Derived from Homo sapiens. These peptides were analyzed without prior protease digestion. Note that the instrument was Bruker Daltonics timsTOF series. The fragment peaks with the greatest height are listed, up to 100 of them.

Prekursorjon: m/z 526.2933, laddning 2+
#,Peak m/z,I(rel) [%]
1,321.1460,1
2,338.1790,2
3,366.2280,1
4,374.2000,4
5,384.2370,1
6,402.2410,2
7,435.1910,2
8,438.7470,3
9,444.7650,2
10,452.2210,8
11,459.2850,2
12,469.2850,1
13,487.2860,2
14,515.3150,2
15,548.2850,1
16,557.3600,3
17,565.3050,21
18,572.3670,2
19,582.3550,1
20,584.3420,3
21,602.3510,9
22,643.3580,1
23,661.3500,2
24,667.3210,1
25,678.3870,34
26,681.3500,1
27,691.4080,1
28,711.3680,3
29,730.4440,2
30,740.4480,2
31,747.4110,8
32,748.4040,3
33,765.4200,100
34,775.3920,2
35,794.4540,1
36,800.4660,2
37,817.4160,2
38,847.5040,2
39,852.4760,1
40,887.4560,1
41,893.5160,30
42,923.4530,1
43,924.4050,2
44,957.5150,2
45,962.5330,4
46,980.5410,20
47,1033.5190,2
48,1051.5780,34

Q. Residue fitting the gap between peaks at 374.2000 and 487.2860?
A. The peaks are 113.0860 apart, matching leucine or isoleucine (L/I) with residue mass 113.0841.

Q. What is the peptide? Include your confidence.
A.
#1 ASKSLLNRY, firm

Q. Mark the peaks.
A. {"y2+": 338.18, "y3+": 452.22, "y4+": 565.31, "y5+": 678.39, "y6+": 765.42, "y7+": 893.52, "y8+": 980.54, "b4+": 374.20, "b5+": 487.29, "y3-NH3+": 435.19, "y6-H2O+": 747.41, "y7-NH3++": 438.75, "y8-H2O+": 962.53, "b6-H2O+": 582.36, "a5+": 459.29, "p+": 1051.58, "int LNR": 384.24, "y6-H2O+ iso1": 748.40}

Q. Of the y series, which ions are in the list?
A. y2, y3, y4, y5, y6, y7 and y8.

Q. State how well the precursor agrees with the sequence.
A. Calc. m/z 526.2984, error -9.6 ppm.

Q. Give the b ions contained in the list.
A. b4 and b5.